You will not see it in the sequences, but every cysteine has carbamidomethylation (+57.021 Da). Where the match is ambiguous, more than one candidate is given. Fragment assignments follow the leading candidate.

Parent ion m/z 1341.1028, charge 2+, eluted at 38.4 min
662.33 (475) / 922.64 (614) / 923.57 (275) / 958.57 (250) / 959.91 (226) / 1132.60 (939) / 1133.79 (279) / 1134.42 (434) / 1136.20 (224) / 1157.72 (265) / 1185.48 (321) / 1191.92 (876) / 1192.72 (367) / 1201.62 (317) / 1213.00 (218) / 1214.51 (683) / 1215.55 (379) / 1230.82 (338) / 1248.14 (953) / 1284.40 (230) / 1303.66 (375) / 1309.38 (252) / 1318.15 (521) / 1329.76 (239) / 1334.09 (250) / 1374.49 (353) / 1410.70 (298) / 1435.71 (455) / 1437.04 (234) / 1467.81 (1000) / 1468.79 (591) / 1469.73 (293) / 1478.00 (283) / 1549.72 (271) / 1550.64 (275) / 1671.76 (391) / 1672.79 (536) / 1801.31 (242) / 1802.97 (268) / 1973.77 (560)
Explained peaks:
662.33 → y6
922.64 → y8
1132.60 → y10
1410.70 → y12
1467.81 → y13
1671.76 → y15
958.57 → y17²⁺
1134.42 → y20²⁺
1191.92 → y21²⁺
1284.40 → y23²⁺
1214.51 → b11
1549.72 → b14
923.57 → y8 iso1
1133.79 → y10 iso1
1215.55 → b11 iso1
1468.79 → y13 iso1
1550.64 → b14 iso1
ID: IADDFM[+15.9949]GDEGFGYDPLFIVEETGK, 99%
Modifications: oxidation on M6 | Molecular formula: C121H173N25O42S | Monoisotopic mass: 2680.1891 Da | Precursor error: +0.7 ppm | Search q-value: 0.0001 | Protein match: dITP/XTP pyrophosphatase (B2M23_12445, A0AAC9W3I1) | Organism: Eubacterium limosum | Order not fixed by the main ion series: A2-D3, F5-G7, D8-E9, G10-F11, Y13-D14, P15-L16, F17-I18, V19-K24

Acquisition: The sample was prepared from Eubacterium limosum. Experimental condition: strain: ATCC 8486; genome: CP019962.1; material: cells; treatment: gamma-butyrobetaine as growth substrate; dose: 50 mM; medium: defined anaerobic low salt medium. enzyme=trypsin. The instrument used was Orbitrap Fusion. MS2 resolution: low (0.5 m/z tolerance).